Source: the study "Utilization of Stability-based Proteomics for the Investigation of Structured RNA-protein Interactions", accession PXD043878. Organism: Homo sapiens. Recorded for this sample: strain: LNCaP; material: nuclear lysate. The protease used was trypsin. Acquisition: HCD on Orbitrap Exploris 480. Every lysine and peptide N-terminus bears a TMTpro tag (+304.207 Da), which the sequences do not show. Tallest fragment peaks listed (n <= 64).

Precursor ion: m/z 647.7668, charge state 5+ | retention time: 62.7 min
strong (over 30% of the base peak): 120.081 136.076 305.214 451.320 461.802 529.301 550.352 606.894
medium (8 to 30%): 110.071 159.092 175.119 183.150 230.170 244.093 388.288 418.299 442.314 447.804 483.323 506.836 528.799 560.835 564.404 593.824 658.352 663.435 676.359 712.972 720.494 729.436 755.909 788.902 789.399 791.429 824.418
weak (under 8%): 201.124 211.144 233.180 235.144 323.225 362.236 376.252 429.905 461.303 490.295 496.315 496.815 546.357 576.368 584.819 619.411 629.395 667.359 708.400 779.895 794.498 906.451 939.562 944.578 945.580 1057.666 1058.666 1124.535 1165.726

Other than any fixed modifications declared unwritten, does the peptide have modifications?
Yes, report dioxidation on C4.

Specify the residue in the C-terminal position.
Lysine, written K.

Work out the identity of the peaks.
y1 +K: 451.32
y2^2+ +K: 442.31
y3^2+ +E: 506.84
y4^2+ +S: 550.35
y5^2+ +L: 606.89
y6^2+ +L: 663.44
y7^2+ +V: 712.97
y8^2+ +Y: 794.50
b1 +G: 362.24
b2 +Q: 490.30
b3^2+ +K: 461.80
b4^2+ +C[Dioxidation]: 529.30
b5^2+ +E: 593.82
b6^2+ +F: 667.36
b8^2+ +QD: 788.90
b9^2+ +A: 824.42
b5-H2O^2+: 584.82
b6-H2O^2+: 658.35
b8-H2O^2+: 779.90
int LS: 201.12
int QD: 244.09
imm(F): 120.08
imm(Y): 136.08
tag ion: 305.21
b8^2+ isotope: 789.40

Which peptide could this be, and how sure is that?
GQKC[Dioxidation]EFQDAYVLLSEKK
Posterior probability: 90%

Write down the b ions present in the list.
b1, b2, b3, b4, b5, b6, b8 and b9.